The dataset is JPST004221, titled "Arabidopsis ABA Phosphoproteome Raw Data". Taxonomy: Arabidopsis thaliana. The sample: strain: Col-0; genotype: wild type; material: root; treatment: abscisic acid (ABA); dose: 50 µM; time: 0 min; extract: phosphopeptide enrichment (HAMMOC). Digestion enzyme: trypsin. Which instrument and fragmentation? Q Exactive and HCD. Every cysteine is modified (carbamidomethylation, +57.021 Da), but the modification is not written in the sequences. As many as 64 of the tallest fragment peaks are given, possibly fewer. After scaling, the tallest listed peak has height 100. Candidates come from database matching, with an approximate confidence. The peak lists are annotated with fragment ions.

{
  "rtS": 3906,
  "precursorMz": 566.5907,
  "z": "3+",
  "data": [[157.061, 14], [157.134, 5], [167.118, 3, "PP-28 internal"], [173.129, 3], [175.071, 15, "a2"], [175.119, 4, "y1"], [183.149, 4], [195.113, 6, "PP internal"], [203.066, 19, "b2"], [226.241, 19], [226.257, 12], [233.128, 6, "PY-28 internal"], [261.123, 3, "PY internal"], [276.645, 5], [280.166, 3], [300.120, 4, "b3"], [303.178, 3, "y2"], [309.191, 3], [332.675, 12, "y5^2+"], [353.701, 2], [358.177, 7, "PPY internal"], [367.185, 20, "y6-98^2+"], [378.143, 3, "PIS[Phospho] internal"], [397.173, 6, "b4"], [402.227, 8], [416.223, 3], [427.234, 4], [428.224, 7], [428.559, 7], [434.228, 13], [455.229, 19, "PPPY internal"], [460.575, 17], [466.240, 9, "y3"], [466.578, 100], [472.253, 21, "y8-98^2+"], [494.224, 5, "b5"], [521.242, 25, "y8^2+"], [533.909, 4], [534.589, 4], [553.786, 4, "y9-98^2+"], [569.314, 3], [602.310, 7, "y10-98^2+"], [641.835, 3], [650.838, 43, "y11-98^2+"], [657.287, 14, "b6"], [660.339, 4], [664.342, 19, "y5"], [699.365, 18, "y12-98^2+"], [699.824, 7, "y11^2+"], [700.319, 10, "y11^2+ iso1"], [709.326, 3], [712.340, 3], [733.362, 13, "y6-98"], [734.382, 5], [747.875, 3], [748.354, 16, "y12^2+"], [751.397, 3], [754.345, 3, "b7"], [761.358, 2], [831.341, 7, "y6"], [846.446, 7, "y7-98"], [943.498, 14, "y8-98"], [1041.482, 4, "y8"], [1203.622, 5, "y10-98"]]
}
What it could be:
* SDPPPYPIS[Phospho]PTYQR - 99%
Modifications: phosphorylation on S9
Elemental formula: C74H109N18O26P
Precursor mass error: +0.3 ppm
Explained intensity: 59%
Cleavages seen: 11 of 13
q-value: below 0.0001
Source protein: (thale cress) hypothetical protein (At2g30710, A0A178VNP5)
Position in protein: 42-55
Protein's organism: Arabidopsis thaliana
Neutral mass: 1696.750 Da
Residues the ladder does not order: S1-D2, P10-T11